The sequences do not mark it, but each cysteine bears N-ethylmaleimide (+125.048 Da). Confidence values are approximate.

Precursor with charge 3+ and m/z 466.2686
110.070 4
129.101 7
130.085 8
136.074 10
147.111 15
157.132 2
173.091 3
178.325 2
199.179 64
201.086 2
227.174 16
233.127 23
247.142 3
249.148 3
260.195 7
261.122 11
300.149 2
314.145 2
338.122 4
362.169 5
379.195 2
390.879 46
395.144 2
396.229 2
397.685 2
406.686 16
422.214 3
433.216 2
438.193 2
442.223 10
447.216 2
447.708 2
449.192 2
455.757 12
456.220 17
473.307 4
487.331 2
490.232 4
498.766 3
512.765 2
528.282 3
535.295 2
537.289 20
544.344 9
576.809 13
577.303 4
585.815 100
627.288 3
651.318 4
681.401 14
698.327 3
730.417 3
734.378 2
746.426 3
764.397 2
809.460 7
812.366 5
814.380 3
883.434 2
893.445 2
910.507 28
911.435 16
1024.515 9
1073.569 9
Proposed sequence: LIPYTQHANVIK, probability 99%
Modified residues: none; Elemental formula: C65H105N17O17; Monoisotopic mass: 1395.7874 Da; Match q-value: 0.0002; Measured neutral mass: 1395.784 Da; Specificity: one end was not made by the enzyme
Identified fragments:
imm H 110.070
y(1)-18 129.101
y(1)-17 130.085
imm Y 136.074
y(1) 147.111
a(2) 199.179
b(2) 227.174
internal PY-28 233.127
y(2) 260.195
internal PY 261.122
internal PYT 362.169
y(10)^3 390.879
internal HANV 422.214
y(8)^2 455.757
y(4) 473.307
y(9)-18^2 528.282
y(9)^2 537.289
y(5) 544.344
y(10)-18^2 576.809
y(10)-17^2 577.303
y(10)^2 585.815
internal PYTQH 627.288
y(6) 681.401
internal PYTQHA 698.327
y(7) 809.460
y(8) 910.507
y(9) 1073.569

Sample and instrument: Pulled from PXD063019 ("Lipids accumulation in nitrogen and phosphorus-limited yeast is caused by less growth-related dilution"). Organisms in this study: Yarrowia lipolytica and Rhodotorula toruloides. Proteins were digested with trypsin. Fragment ions were generated by HCD.